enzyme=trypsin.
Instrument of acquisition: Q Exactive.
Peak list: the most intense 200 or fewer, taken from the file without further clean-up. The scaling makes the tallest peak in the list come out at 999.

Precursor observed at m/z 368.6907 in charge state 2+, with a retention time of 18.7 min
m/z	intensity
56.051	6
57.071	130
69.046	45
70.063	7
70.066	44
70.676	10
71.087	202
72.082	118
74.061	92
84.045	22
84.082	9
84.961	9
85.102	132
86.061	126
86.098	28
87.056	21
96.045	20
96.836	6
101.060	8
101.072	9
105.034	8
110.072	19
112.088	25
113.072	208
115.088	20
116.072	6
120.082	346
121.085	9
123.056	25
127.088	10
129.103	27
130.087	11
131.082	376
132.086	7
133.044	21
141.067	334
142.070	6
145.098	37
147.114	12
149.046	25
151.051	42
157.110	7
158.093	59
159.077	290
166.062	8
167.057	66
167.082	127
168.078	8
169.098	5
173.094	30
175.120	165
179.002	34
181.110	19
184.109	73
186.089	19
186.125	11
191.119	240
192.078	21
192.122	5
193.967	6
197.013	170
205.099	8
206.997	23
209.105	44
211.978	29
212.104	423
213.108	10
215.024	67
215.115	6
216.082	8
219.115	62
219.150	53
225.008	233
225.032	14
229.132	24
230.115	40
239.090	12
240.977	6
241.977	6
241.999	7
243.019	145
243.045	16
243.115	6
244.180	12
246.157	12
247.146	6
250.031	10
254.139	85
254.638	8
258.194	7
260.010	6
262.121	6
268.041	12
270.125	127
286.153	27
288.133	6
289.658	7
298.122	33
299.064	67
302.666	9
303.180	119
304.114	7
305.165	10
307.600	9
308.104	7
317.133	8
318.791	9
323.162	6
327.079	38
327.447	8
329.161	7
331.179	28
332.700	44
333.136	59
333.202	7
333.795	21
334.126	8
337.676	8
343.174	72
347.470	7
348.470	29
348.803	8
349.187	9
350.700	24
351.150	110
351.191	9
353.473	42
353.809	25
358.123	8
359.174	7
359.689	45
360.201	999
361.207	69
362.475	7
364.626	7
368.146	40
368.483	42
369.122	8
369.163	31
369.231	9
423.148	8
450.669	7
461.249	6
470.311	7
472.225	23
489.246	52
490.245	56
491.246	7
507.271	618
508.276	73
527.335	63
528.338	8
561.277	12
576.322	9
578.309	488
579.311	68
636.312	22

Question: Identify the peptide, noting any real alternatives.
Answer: GTAFGGAR
Reliability: 0.99
Not ruled out: nothing close

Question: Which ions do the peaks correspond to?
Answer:
  74.061 imm T
  112.088 imm R-NH3
  120.082 imm F
  121.085 imm F isotope
  131.082 a2
  132.086 a2 isotope
  141.067 b2-H2O
  142.070 b2-H2O isotope
  145.098 internal TA-CO
  157.110 y1-H2O
  158.093 y1-NH3
  159.077 b2
  173.094 internal TA
  175.120 y1
  186.089 internal GGA
  191.119 internal AF-CO
  192.122 internal AF-CO isotope
  205.099 internal FG
  212.104 b3-H2O
  213.108 b3-H2O isotope
  219.115 internal AF
  229.132 y2-NH3
  230.115 b3
  246.157 y2
  254.139 y5^2
  254.638 y5^2 isotope
  262.121 internal FGG
  286.153 y3-NH3
  289.658 y6^2
  303.180 y3
  331.179 y7-H2O^2
  343.174 y4-NH3
  359.174 b4-H2O
  359.689 precursor-H2O^2
  360.201 y4
  361.207 y4 isotope
  490.245 y5-NH3
  491.246 y5-NH3 isotope
  507.271 y5
  508.276 y5 isotope
  561.277 y6-NH3
  578.309 y6
  579.311 y6 isotope

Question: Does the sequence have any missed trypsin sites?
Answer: No.

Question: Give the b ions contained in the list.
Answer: b2 and b3.